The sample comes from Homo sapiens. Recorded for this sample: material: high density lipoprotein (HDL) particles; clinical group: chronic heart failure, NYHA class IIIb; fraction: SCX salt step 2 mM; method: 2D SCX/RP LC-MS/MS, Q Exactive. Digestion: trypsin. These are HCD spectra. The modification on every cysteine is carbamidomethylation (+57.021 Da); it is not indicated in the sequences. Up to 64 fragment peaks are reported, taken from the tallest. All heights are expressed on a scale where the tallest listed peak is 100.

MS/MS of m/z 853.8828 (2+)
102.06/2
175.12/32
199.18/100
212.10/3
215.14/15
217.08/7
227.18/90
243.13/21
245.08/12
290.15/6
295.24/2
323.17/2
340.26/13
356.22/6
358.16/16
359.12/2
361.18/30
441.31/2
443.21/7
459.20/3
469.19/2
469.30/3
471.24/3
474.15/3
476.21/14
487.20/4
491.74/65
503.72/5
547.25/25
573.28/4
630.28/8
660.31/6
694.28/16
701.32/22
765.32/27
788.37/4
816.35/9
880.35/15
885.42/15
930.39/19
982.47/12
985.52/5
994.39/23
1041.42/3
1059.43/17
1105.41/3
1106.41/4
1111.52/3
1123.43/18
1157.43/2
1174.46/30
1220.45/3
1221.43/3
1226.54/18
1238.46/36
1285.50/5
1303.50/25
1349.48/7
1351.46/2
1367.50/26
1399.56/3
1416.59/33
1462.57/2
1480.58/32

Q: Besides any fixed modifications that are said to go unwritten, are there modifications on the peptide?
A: Yes, this peptide has oxidation on M10.

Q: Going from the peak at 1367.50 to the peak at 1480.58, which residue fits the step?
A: The interval measures 113.08 and matches leucine or isoleucine (L/I), residue mass 113.08.

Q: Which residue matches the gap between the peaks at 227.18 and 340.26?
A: Measured gap 113.08 versus residue mass 113.08: a match to leucine or isoleucine (L/I).

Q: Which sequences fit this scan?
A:
* IILEDENDAM[Oxidation]ADADR (99%)

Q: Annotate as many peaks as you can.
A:
- imm(E), 102.06
- y1, 175.12
- a2, 199.18
- internal-LE-CO, 215.14
- internal-ED-CO, 217.08
- b2, 227.18
- internal-LE, 243.13
- internal-ED, 245.08
- y2, 290.15
- b3, 340.26
- internal-ILE, 356.22
- internal-LED, 358.16
- internal-DEN, 359.12
- y3, 361.18
- a4, 441.31
- b4, 469.30
- internal-ILED, 471.24
- internal-DEND, 474.15
- y4, 476.21
- internal-LEDE, 487.20
- y5, 547.25
- y6-CH4SO, 630.28
- y6, 694.28
- y7-CH4SO, 701.32
- y7, 765.32
- y8-CH4SO, 816.35
- y8, 880.35
- y9-CH4SO, 930.39
- y9, 994.39
- y10-CH4SO, 1059.43
- y10-H2O, 1105.41
- y10-NH3, 1106.41
- y10, 1123.43
- y11-CH4SO, 1174.46
- y11-H2O, 1220.45
- y11-NH3, 1221.43
- y11, 1238.46
- y12-CH4SO, 1303.50
- y12-H2O, 1349.48
- y12, 1367.50
- y13-CH4SO, 1416.59
- y13-H2O, 1462.57
- y13, 1480.58

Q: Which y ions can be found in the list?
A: y1, y2, y3, y4, y5, y6, y7, y8, y9, y10, y11, y12 and y13.

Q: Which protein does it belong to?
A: Protein MENT (MENT, Q9BUN1), residues 62 to 76.

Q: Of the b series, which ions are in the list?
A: b2, b3 and b4.